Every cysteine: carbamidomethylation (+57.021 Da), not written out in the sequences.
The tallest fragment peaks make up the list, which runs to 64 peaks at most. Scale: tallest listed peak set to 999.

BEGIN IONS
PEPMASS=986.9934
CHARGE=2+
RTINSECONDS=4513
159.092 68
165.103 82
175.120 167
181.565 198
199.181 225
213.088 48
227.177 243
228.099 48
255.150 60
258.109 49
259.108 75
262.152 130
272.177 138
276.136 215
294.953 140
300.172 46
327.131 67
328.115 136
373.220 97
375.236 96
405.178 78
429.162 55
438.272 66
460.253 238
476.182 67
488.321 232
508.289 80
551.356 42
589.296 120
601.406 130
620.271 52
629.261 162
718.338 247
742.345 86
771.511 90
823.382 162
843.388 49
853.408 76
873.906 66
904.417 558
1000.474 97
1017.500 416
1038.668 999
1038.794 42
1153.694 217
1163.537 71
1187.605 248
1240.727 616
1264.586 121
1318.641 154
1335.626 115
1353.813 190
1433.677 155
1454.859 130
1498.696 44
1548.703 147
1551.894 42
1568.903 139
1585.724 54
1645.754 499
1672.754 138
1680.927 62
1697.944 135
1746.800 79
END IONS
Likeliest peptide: LLTPDDMK(ac)LWEESPTR
Reliability: high
Not ruled out: none close
Modified residues: acetylation on K8
Theoretical neutral mass: 1971.9612 Da
Error: +5.6 ppm
Share of listed intensity explained: 47%
Bond coverage: 13 of 15
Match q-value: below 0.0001
Protein's organism: Saccharomyces cerevisiae
Stretches of unproven order: P14-T15
Annotation:
  175.120 y1
  373.220 y3
  460.253 y4
  589.296 y5
  718.338 y6
  904.417 y7
  1017.500 y8
  1187.605 y9
  1318.641 y10
  1433.677 y11
  1548.703 y12
  1645.754 y13
  823.382 y13++
  1746.800 y14
  873.906 y14++
  227.177 b2
  1000.474 y8-NH3
  199.181 a2
  213.088 internal PD
  272.177 internal LW-CO
  300.172 internal LW
  328.115 internal PDD
  429.162 internal TPDD
  629.261 internal PDDMK(ac)
  742.345 internal PDDMK(ac)L
  159.092 W immonium

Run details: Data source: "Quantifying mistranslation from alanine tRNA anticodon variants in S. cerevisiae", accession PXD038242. The sample analysed here came from Saccharomyces cerevisiae. Sample conditions: material: cells; medium: medium lacking leucine and uracil. Digestion was done with trypsin. The instrument was Orbitrap Eclipse, and the fragmentation method was HCD.